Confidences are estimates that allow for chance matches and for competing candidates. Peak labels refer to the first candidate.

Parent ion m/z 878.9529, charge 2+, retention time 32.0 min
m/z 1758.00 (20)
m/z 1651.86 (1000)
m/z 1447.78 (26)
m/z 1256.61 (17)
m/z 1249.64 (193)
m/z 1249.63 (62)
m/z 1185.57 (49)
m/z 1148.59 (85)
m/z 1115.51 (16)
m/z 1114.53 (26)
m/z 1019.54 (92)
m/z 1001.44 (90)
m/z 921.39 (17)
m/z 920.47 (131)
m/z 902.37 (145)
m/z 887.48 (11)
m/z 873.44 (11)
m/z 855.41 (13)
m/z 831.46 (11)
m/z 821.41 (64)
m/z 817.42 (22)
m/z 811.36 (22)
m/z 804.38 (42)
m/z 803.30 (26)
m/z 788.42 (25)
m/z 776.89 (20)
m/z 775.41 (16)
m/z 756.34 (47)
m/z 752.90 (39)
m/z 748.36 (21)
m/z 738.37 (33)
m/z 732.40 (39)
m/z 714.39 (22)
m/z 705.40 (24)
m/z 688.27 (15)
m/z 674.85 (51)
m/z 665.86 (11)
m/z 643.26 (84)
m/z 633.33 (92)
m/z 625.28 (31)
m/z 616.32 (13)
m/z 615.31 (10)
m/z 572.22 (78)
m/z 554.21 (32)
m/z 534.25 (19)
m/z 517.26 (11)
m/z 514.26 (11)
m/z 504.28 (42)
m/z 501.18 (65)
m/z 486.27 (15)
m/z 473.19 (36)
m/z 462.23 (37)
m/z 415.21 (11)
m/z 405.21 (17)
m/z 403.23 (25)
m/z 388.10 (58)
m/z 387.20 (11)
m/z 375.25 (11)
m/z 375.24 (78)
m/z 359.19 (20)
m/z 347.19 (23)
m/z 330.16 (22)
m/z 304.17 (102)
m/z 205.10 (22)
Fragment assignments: {"y3+ +AEK": 347.19, "y4+ +D": 462.23, "y5+ +Y": 625.28, "y6+ +I": 738.37, "y13++": 776.89, "b2+ +FG": 205.10, "b3+ +V": 304.17, "b4+ +V": 403.23, "b5+ +T": 504.28, "b6+ +E": 633.33, "b7+ +V": 732.40, "b8+ +V": 831.46, "b9+ +M(cam)": 1019.54, "y3-NH3+": 330.16, "b5-H2O+": 486.27, "b6-H2O+": 615.31, "b7-H2O+": 714.39, "a4+": 375.24}
Top hit: FGVVTEVVM(cam)IYDAEK
Assignment confidence: 90%
Alternative assignments: none
Modified residues: carbamidomethylation on M9 | Chemical formula: C80H125N17O25S | Precursor error: +9.1 ppm | Protein match: DAZ-associated protein 1 (Dazap1, Q9JII5) | Position in protein: 136-150 | Species: Mus musculus | Neutral mass: 1755.891 Da

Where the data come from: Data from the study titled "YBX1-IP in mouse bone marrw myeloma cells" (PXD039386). The sample comes from Mus musculus. Recorded for this sample: material: bone marrow myeloma cells; treatment: immunoprecipitation with anti-YBX1 antibody; extract: YBX1 immunoprecipitate, in-gel trypsin digest. The protease here was trypsin. Precursors were fragmented using CID; instrument: Q Exactive HF.